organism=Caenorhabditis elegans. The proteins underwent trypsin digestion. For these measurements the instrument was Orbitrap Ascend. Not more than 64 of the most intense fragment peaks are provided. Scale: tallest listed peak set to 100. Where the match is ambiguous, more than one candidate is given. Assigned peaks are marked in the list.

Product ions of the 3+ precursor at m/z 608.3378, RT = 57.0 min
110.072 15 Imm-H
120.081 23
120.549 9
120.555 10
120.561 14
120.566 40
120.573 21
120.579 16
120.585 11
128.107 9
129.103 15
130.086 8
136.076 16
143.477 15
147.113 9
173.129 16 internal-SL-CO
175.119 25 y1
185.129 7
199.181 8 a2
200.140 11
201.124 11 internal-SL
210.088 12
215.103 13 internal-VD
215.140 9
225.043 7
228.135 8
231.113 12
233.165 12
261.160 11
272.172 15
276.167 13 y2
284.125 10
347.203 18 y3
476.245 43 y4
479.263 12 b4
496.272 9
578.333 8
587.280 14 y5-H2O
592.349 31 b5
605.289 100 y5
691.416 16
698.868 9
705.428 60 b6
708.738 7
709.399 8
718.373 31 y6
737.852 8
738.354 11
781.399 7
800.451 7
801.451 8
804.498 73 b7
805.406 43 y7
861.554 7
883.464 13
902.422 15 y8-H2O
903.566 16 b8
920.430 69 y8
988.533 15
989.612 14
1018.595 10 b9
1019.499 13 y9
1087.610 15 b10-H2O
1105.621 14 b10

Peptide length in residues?
Peptide length = 16 residues.

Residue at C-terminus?
Arginine (R).

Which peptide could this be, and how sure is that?
LIHDILVVDSLEEATR
Confidence: 0.99

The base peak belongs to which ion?
Ion: y5. m/z: 605.289. Corresponds to the last 5 residues (EEATR), charge 1+.

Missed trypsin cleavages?
None.